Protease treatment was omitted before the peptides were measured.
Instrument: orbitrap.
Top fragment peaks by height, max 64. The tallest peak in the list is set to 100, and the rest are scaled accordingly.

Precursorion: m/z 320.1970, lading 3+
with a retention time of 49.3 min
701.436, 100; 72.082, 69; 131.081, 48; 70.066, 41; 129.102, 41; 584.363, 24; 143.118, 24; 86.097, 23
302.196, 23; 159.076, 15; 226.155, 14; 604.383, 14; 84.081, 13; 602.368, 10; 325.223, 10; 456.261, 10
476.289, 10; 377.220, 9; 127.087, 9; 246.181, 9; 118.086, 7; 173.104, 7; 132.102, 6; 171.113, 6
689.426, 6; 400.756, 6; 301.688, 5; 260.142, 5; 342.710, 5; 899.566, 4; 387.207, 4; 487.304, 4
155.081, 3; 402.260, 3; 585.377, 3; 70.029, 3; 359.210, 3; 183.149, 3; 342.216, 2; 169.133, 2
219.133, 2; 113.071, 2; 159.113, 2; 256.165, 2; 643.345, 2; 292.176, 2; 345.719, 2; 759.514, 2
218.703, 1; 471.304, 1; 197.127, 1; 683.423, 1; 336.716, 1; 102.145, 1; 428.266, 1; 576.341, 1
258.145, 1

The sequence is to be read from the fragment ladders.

Precursor m/z 320.1970 at 3+ works out to 957.569 Da neutral mass.

y ions in order from the C-terminus, measured from water plus a proton (19.018):
y1 118.086: +99.068 = V
y2 246.181: +128.095 = K
y3 377.220: +131.039 = M
y4 476.289: +99.069 = V
y5 604.383: +128.094 = K
y6 701.436: +97.053 = P
Step from the final y ion to the whole peptide (MH+): 257.14 = a gap, perhaps E + K, or R + T

b series, N-terminal end first, starting from the mass of a proton (1.007):
b2 159.076: +158.069 = a gap, perhaps A + S, or G + T
b3 258.145: +99.069 = V

Reading, N- to C-terminus: [gap 158.069]VPKVMKV (unresolved stretches are given as masses).

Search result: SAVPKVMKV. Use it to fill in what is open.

158.069: SA, 158.069 by calculation
Whole peptide: calculated 957.568 Da, measured 957.569.

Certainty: very strong, 99%
Marked peaks:
y6: 701.436
imm. V: 72.082
a2: 131.081
imm. P: 70.066
internal AV-CO: 143.118
b2: 159.076
internal PK: 226.155
y5: 604.383
imm. K-NH3: 84.081
internal VPK: 325.223
internal PKVM: 456.261
y4: 476.289
y3: 377.220
y2: 246.181
y1: 118.086
internal AV: 171.113
y7²⁺: 400.756
internal MK: 260.142
y6-NH3²⁺: 342.710
internal KVMK: 487.304
y3-H2O: 359.210
internal VP-CO: 169.133
internal VP: 197.127
b3: 258.145